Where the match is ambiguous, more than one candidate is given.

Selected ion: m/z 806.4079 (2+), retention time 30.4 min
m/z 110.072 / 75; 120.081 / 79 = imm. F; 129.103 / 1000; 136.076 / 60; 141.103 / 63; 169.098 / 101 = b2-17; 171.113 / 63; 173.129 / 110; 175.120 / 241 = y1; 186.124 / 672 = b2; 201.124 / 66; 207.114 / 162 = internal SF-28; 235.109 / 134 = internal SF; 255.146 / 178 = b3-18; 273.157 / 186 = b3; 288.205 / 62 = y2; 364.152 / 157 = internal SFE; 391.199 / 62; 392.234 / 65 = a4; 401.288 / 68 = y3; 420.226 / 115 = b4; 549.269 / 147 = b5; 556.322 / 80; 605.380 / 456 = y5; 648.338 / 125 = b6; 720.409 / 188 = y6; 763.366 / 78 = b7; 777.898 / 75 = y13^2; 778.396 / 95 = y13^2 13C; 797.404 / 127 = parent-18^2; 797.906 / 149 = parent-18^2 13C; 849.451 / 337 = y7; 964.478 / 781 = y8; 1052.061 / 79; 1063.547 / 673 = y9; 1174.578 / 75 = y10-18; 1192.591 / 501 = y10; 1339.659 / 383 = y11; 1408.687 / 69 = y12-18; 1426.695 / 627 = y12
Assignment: GKSFEVDEDGFLLR
Confidence: 99%
Molecular formula: C72H110N18O24
Explained intensity: 81%
Bonds covered: 12 of 13
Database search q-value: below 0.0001
Protein: Sulfite reductase, dissimilatory-type subunit gamma (dsvC, P45573)
Neutral mass: 1610.801 Da

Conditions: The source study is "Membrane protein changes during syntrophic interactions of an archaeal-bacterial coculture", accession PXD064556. Species listed for the study: Nitratidesulfovibrio vulgaris str. Hildenborough and Methanococcus maripaludis S2. Recorded for this sample: material: whole cells; medium: CCMA medium, anaerobic, 37 °C; time: stationary phase. The peptides result from digestion with trypsin. Acquired on Orbitrap Exploris 480 with HCD.